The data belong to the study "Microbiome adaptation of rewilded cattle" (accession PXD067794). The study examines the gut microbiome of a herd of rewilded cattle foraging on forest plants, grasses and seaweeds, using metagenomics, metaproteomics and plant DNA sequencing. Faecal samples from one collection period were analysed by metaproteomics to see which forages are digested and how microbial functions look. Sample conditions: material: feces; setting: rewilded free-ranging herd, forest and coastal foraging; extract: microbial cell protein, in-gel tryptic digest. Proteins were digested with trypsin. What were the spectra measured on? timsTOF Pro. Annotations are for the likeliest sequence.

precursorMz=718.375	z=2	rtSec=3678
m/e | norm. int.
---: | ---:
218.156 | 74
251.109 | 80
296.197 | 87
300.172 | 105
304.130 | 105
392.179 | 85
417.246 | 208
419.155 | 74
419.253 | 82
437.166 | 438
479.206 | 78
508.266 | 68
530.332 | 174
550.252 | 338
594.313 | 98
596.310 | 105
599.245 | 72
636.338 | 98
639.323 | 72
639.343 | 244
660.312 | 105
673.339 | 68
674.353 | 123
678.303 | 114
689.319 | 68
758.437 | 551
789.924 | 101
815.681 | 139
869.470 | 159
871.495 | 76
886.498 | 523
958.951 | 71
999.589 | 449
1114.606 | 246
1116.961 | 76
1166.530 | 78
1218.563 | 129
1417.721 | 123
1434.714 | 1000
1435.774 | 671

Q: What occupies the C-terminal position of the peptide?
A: Lysine, written K.

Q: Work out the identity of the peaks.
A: b3-H2O at 304.130, int(YDL) at 392.179, y4 at 417.246, b4-H2O at 419.155, b4 at 437.166, y5 at 530.332, b5 at 550.252, y11²⁺ at 639.343, b6-H2O at 660.312, y12-NH3²⁺ at 674.353, b6 at 678.303, y7 at 758.437, y8-NH3 at 869.470, y8 at 886.498, y9 at 999.589, y10 at 1114.606

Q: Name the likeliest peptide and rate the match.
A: ASYDLQDLLAQAK
Chance of being right: 99%

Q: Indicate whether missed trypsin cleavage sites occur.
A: No.

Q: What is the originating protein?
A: Angiotensinogen (AGT, P01017), residues 379 to 391 (shared; other genes: 1).

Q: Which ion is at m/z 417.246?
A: The annotation at m/z 417.246 is y4, which stands for the last 4 residues (AQAK), charge 1+.

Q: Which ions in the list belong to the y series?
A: y4, y5, y7, y8, y9, y10 and y11.